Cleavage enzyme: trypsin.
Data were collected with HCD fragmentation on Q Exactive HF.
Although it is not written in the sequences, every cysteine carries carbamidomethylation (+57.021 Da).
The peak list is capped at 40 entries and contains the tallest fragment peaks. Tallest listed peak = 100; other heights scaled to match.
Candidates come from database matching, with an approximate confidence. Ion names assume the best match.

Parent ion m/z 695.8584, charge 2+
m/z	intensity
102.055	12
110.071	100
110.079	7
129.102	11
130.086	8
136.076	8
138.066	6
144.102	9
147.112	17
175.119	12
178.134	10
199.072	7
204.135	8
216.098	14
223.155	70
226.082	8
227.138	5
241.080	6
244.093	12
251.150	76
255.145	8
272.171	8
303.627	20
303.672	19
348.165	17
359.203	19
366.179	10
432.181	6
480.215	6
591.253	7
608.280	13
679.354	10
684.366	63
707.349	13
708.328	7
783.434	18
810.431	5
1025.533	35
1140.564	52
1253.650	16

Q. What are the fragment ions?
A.
ion	m/z
y1 +R	175.119
y2 +P	272.171
y3 +S	359.203
y6 +PVE	684.366
y7 +V	783.434
y9 +NQ	1025.533
y10 +D	1140.564
y11 +L	1253.650
b2 +HL	251.150
b3 +D	366.179
b4 +N	480.215
b5 +Q	608.280
b6 +V	707.349
y2-17	255.145
b3-18	348.165
b5-17	591.253
a2	223.155
a6	679.354
imm. E	102.055
imm. H	110.071

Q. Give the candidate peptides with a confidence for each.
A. HLDNQVPVESPR (firm, 99%)

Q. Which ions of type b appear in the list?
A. b2, b3, b4, b5 and b6.